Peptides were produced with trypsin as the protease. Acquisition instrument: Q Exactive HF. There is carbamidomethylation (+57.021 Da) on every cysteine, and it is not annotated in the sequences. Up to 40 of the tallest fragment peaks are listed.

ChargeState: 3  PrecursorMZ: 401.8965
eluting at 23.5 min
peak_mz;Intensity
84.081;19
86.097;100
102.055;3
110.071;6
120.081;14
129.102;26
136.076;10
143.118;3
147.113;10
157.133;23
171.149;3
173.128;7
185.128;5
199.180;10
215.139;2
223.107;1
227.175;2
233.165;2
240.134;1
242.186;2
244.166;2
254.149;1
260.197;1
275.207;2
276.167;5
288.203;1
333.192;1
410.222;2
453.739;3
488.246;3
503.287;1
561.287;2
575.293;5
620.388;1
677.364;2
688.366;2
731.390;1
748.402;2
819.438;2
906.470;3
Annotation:
147.113  y1
275.207  y2
677.364  y5
748.402  y6
819.438  y7
410.222  y7++
906.470  y8
453.739  y8++
185.128  b2
129.102  y1-H2O
157.133  a2
199.180  int. IL-CO
227.175  int. IL
242.186  int. LK
84.081  imm K-NH3
86.097  imm L/I
102.055  imm E
Best hit: AILSAACELKK
Confidence: firm
PTMs: only the fixed ones | Mass error: -1.3 ppm | Intensity explained: 74% | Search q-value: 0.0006 | Neutral mass: 1202.668 Da | Stretches of unproven order: A1-I2, C7-L9